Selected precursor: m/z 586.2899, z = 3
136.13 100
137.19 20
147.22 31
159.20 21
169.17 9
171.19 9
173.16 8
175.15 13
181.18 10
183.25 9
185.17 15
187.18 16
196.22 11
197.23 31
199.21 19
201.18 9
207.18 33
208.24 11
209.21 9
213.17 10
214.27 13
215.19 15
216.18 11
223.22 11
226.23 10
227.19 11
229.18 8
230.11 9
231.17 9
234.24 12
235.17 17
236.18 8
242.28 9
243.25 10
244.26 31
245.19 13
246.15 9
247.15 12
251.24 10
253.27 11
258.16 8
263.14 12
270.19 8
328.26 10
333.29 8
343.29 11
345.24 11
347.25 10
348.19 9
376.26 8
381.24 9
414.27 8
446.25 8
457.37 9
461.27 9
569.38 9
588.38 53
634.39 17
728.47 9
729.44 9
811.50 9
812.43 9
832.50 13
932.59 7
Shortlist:
  NVGASGNQTVTNPSASPR (confidence 30%)
Observed mass: 1755.848 Da
Labelled peaks:
136.13 → b3 2+
175.15 → y1
197.23 → b2-NH3
214.27 → b2
728.47 → y7 or b8
812.43 → y8-NH3 or b9-NH3

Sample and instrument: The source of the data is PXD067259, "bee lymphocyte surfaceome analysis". The specimen is from Apis mellifera. Hemolymph hemocytes pelleted, washed with EDTA-DPBS or EDTA-ABC, cell-surface shaving with trypsin 1 h at 37°C, supernatant further digested 16 h, Omix tip cleanup; nano LC (uPAC column) on Orbitrap Exploris 240, 60 min DDA shotgun. Experimental condition: material: hemocytes; extract: cell-surface tryptic shaving peptides. The protease used was trypsin. Spectra from Orbitrap Exploris 240, fragmentation method HCD. The fragment scans are low resolution (about ±0.5 m/z).